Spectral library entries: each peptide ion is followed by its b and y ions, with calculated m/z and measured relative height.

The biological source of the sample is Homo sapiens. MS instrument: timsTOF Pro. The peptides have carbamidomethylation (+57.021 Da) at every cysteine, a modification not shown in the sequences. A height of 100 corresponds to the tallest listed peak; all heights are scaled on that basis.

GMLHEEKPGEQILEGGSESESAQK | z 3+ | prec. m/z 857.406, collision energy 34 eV
275.171[30] y(2)
302.153[18] b(3)
439.212[40] b(4)
568.255[18] b(5)
675.330[34] b(12) 2+
731.872[100] b(13) 2+
796.393[16] b(14) 2+
824.904[32] b(15) 2+
853.414[38] b(16) 2+
873.413[25] y(17) 2+
979.433[16] y(10)
1108.475[18] y(11)

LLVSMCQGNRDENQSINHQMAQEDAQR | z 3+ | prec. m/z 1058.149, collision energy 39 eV
303.178[48] y(2)
489.242[76] y(4)
607.273[47] y(10) 2+
618.284[16] y(5)
817.380[44] y(7)
948.420[66] y(8)
949.924[30] y(16) 2+
980.454[56] b(17) 2+
1076.479[12] y(9)
1113.013[55] b(19) 2+
1178.533[100] b(20) 2+
1213.538[13] y(10)
1400.116[63] b(24) 2+
1403.641[26] b(12)

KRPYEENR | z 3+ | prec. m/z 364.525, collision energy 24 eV
285.203[46] b(2)
289.162[74] y(2)
418.204[88] y(3)
482.236[67] y(7) 2+
547.247[100] y(4)
674.362[25] b(5)
710.310[41] y(5)
807.363[46] y(6)

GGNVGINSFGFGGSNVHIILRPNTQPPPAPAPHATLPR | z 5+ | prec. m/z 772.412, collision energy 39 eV
229.093[28] b(3)
272.172[24] y(2)
328.162[30] b(4)
347.703[24] y(6) 2+
385.183[28] b(5)
385.256[13] y(3)
396.230[100] y(7) 2+
431.748[18] y(8) 2+
480.275[33] y(9) 2+
486.303[28] y(4)
498.267[16] b(6)
557.341[74] y(5)
564.320[25] y(11) 2+
612.310[14] b(7)
612.846[56] y(12) 2+
661.372[71] y(13) 2+
694.399[42] y(6)
699.342[15] b(8)
725.402[29] y(14) 2+
791.452[78] y(7)
801.376[13] b(17) 2+
832.947[24] y(16) 2+
846.410[14] b(9)
862.489[17] y(8)
881.473[14] y(17) 2+
959.524[38] y(18) 2+
959.542[37] y(9)
1016.066[9] y(19) 2+
1030.579[9] y(10)
1072.608[26] y(20) 2+
1097.579[5] b(22) 2+
1127.632[20] y(11)
1129.150[15] y(21) 2+
1197.679[20] y(22) 2+
1224.685[15] y(12)
1247.214[28] y(23) 2+
1269.154[17] b(25) 2+
1304.235[16] y(24) 2+
1321.738[10] y(13)
1347.751[26] y(25) 2+
1404.773[16] y(27) 2+
1580.352[4] y(30) 2+